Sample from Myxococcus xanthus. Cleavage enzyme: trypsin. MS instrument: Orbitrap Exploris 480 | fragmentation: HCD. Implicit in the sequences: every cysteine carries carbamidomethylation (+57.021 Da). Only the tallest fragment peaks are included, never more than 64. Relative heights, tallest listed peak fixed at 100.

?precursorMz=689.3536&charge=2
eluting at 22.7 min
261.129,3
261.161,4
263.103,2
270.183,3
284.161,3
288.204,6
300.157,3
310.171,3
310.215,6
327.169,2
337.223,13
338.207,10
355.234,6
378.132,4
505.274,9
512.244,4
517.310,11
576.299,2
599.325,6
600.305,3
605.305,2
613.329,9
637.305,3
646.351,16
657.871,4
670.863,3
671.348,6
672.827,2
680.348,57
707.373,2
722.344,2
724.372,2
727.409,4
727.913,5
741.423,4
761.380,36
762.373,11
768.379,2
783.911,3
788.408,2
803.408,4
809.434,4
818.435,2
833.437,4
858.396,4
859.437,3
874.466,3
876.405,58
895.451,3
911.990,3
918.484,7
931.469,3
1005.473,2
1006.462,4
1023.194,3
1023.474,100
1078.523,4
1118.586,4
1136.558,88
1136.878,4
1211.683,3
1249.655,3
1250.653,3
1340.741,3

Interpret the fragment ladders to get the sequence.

Precursor (2+) at m/z 689.3536: neutral mass 1376.693 Da.

The y ladder begins at 19.018 (water plus a proton) and is read from the C-terminus:
y2 288.204: +269.186 = a gap that could be L/I + R
y4 517.310: +229.106 = a gap that could be Q + T
y5 646.351: +129.041 = E
y6 761.380: +115.029 = D
y7 876.405: +115.025 = D
y8 1023.474: +147.069 = F
y9 1136.558: +113.084 = L/I
y10 1249.655: +113.097 = L/I
Gap between the last y ion and the whole peptide (MH+): 128.04 = Q

Putting the steps together: QLLFDDE(229.106 Da)(269.186 Da). This is not a full sequence. Mass does not tell L from I, so L stands for either.

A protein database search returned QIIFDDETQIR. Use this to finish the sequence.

- TQ: calculated 229.106, observed 229.106
- IR: calculated 269.185, observed 269.186
Peptide mass: 1376.694 Da (calculated).

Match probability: 0.99
Peak assignments:
288.204  y2
517.310  y4
646.351  y5
761.380  y6
876.405  y7
1023.474  y8
512.244  y8^2
1136.558  y9
1249.655  y10
355.234  b3
858.396  y7-18
1005.473  y8-18
337.223  b3-18
338.207  b3-17
599.325  b5-18
600.305  b5-17
680.348  prec-18^2
261.161  IF internal
263.103  FD internal
378.132  FDD internal
1250.653  y10 13C